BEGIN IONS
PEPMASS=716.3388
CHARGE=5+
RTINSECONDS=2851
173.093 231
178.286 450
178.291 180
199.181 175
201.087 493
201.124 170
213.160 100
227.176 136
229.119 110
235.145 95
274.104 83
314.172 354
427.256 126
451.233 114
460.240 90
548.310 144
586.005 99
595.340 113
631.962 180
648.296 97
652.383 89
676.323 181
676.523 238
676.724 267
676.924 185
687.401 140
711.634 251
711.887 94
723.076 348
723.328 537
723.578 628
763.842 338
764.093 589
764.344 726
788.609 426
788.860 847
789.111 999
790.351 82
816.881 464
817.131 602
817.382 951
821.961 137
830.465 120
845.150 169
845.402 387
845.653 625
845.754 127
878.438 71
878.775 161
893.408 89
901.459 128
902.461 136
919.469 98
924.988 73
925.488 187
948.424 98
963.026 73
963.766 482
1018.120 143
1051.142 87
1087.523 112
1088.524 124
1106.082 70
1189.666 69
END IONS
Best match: AEIIVYPDAGHAFNADYRPSYHAASAEDGWQR
Est. probability: 90%
Calculated monoisotopic mass: 3576.6447 Da | Precursor mass error: +3.6 ppm | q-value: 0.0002 | Taxon: Escherichia coli | Residues the ladder does not order: A1-E2, P7-D16, Y17-A24, S25-A26, E27-R32
Explained peaks: 201.087 -> b2 | 963.766 -> y26³⁺ | 314.172 -> b3 | 676.724 -> y30⁵⁺ iso2 | 676.523 -> y30⁵⁺ iso1 | 173.093 -> a2 | 676.924 -> y30⁵⁺ iso3 | 676.323 -> y30⁵⁺ | 631.962 -> y16³⁺ | 1018.120 -> y27³⁺ | 427.256 -> b4 | 948.424 -> y8 | 1051.142 -> y28³⁺ | 790.351 -> y6

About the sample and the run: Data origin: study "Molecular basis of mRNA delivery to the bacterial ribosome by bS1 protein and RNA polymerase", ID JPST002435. The sample was obtained from Escherichia coli. Conditions of this sample: fraction: peptide SEC fraction 7. Proteolysis was carried out with trypsin. Fragment spectra were generated by HCD and measured on Orbitrap Fusion Lumos.